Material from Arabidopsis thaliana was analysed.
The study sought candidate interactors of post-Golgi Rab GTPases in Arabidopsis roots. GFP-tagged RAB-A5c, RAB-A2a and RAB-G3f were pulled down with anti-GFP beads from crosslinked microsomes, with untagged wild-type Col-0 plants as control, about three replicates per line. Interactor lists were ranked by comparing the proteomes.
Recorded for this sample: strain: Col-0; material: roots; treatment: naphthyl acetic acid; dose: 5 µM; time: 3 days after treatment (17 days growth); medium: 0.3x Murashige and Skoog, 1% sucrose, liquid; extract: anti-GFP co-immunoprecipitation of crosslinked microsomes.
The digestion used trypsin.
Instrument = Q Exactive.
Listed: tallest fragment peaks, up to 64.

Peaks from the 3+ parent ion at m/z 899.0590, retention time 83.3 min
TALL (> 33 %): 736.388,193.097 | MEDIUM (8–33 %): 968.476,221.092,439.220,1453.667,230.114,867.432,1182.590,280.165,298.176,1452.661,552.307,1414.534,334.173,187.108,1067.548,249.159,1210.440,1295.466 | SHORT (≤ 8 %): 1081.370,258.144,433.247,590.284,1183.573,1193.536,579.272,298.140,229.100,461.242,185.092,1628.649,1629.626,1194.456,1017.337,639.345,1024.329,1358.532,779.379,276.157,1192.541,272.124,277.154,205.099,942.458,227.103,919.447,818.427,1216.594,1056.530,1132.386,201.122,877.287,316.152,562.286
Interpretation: GYLYDGDHC[Carbamidomethyl]EFGVDVTMPSLYEK
Reliability: 0.99
Formula: C120H171N27O40S2
Precursor mass error: -2.5 ppm
Backbone bonds with an ion: 13 of 22
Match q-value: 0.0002
Source protein: MATH domain-containing protein (At3g20370, A0A384KW99)
Organism: Arabidopsis thaliana
Observed mass: 2694.155 Da
Order not fixed by the main ion series: G1-Y2, Y4-E10, F11-G12, E22-K23
Fragment annotation:
185.092	internal-PS
193.097	a2
201.122	internal-VT
205.099	internal-FG
221.092	b2
229.100	internal-MP
249.159	internal-YL-CO
258.144	y2-H2O
272.124	internal-GVD
276.157	y2
277.154	internal-YL
280.165	internal-PSL-H2O
298.140	internal-DVT-H2O
298.176	internal-PSL
316.152	internal-DVT
334.173	b3
439.220	y3
461.242	internal-PSLY
552.307	y4
590.284	internal-PSLYE
639.345	y5
736.388	y6
867.432	y7
968.476	y8
1067.548	y9
1182.590	y10
1210.440	b10
1414.534	b12
1628.649	b14